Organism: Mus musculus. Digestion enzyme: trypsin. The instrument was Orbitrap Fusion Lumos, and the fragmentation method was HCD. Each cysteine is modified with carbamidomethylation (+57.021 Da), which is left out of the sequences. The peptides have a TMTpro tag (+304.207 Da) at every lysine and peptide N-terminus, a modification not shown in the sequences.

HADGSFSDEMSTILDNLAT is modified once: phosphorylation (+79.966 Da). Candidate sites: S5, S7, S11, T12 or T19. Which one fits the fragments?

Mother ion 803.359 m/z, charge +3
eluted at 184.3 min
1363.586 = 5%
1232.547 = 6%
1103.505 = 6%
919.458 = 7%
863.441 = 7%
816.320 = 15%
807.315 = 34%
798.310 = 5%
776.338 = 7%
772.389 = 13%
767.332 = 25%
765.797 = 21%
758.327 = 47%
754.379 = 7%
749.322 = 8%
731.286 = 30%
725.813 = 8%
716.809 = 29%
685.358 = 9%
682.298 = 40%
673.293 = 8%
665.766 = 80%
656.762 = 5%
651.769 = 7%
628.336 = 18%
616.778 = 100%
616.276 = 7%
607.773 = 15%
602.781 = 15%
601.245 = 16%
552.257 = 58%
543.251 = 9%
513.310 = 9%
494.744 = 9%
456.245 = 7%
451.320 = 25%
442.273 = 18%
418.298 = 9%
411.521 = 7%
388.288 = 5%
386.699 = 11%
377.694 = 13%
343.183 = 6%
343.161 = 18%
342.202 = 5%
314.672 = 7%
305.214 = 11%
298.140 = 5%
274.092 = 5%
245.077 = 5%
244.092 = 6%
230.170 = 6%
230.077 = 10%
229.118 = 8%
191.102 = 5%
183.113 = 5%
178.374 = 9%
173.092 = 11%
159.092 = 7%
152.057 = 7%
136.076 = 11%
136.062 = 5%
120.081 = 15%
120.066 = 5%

b5²⁺ at 386.699, b5 at 772.389 and b6 at 919.458 can be matched with the modification on S7, but not with it on S5. The assignment to S7 agrees with b8²⁺ at 601.245, b9²⁺ at 665.766 and b10²⁺ at 731.286, while the assignment to S11 does not. The assignment to S7 agrees with b8²⁺ at 601.245, b9²⁺ at 665.766 and b10²⁺ at 731.286, while the assignment to T12 does not. The site of modification is S7; the peptide is HADGSFS(ph)DEMSTILDNLAT.

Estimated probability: 0.99
Marked peaks: 120.066: y1, 120.081: imm F, 173.092: y2-H2O, 191.102: y2, 229.118: int. LD, 230.077: int. DN, 244.092: int. ADG, 245.077: int. DE, 305.214: whole tag, 314.672: b3²⁺, 342.202: int. ILD, 343.161: int. LDN, 343.183: b4²⁺, 377.694: b5-H2O²⁺, 386.699: b5²⁺, 442.273: b1, 456.245: int. ILDN, 494.744: b7-H3PO4²⁺, 513.310: b2, 552.257: b8-H3PO4²⁺, 601.245: b8²⁺, 616.778: b9-H3PO4²⁺, 628.336: b3, 656.762: b9-H2O²⁺, 665.766: b9²⁺, 682.298: b10-H3PO4²⁺, 685.358: b4, 725.813: b11-H3PO4²⁺, 731.286: b10²⁺, 754.379: b5-H2O, 765.797: b11-H2O²⁺, 772.389: b5, 776.338: b12-H3PO4²⁺, 816.320: b12-H2O²⁺, 919.458: b6, 1103.505: b8-H3PO4, 1232.547: b9-H3PO4, 1363.586: b10-H3PO4